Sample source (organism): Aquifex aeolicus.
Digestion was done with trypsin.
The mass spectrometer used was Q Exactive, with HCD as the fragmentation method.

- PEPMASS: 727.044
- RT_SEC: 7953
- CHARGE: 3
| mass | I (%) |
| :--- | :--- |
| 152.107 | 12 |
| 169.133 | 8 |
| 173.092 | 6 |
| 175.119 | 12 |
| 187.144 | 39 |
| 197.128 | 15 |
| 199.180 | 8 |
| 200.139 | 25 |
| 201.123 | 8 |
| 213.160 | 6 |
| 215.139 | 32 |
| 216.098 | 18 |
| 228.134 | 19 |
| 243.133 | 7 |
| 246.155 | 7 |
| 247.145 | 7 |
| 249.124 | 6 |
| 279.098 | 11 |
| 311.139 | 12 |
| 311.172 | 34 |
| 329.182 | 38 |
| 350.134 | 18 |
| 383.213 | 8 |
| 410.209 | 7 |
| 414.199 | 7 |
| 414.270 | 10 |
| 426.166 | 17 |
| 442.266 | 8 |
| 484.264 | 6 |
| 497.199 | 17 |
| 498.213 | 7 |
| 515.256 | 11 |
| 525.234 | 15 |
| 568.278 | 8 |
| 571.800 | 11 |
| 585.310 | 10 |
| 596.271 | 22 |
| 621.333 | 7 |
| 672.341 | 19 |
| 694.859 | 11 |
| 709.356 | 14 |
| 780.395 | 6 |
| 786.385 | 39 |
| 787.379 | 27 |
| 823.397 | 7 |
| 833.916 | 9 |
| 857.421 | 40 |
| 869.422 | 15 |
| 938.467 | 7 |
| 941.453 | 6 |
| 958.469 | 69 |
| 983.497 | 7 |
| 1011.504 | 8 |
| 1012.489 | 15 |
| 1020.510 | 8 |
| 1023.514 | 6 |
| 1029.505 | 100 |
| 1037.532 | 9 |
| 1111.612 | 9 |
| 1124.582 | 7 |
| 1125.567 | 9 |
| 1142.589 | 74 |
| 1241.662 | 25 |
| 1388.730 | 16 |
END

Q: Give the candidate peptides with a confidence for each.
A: LTNLADYFVIATANSTTHAR
Assignment confidence: 99%

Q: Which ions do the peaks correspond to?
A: 175.119: y1+, 246.155: y2+, 383.213: y3+, 484.264: y4+, 585.310: y5+, 672.341: y6+, 786.385: y7+, 857.421: y8+, 958.469: y9+, 1029.505: y10+, 515.256: y10++, 1142.589: y11+, 571.800: y11++, 1241.662: y12+, 621.333: y12++, 1388.730: y13+, 833.916: y15++, 869.422: y16++, 215.139: b2+, 329.182: b3+, 442.266: b4+, 938.467: b8+, 1037.532: b9+, 568.278: y5-NH3+, 1011.504: y10-H2O+, 1012.489: y10-NH3+, 1124.582: y11-H2O+, 1125.567: y11-NH3+, 197.128: b2-H2O+, 311.172: b3-H2O+, 1020.510: b9-NH3+, 187.144: a2+, 414.270: a4+, 173.092: AT internal, 200.139: NL-CO internal, 213.160: VI internal, 216.098: TN internal, 228.134: NL internal, 247.145: FV internal, 279.098: DY internal, 311.139: YF internal, 350.134: ADY internal, 410.209: YFV internal, 414.199: NLAD internal, 426.166: DYF internal, 497.199: ADYF internal, 525.234: DYFV internal

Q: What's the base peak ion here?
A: The peak at m/z 1029.505 is the ion y10+, which here means the last 10 residues (ATANSTTHAR), charge 1+.

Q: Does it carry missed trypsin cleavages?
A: Count: 0.